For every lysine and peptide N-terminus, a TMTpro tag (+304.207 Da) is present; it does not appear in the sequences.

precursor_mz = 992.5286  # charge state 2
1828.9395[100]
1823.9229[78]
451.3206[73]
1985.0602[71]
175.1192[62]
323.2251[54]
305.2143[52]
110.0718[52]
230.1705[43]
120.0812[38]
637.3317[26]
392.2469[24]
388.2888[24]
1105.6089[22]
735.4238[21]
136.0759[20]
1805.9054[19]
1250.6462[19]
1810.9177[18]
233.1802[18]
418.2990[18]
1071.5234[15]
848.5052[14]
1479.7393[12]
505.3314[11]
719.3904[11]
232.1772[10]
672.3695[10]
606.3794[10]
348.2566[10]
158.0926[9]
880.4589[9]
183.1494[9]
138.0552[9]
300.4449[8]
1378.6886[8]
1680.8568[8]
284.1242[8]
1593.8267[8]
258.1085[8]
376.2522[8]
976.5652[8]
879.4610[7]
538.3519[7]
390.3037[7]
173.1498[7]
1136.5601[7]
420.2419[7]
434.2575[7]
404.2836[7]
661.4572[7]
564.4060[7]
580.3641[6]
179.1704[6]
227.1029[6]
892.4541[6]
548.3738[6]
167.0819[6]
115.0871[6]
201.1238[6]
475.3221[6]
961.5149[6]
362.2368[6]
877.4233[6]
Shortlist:
1) SLTELQELEAVYER, 0.99
Molecular formula: C81[13C]7H143N19[15N]2O30; Monoisotopic mass: 1983.0485 Da; Bonds covered: 9 of 13; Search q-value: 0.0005; Species: Homo sapiens
Fragment ions: y1 175.1192, tag ion 305.2143, y5 637.3317, b1 392.2469, b7 1105.6089, b4 735.4238, immonium Y 136.0759, b5 848.5052, y12 1479.7393, b2 505.3314, b3 606.3794, y1-NH3 158.0926, y11 1378.6886, b6 976.5652, y7 879.4610, y9 1136.5601

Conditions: Source organism: Homo sapiens. Digest: trypsin. Instrument used: Q Exactive HF-X. The software merged each recognised isotope cluster into one peak at charge 1.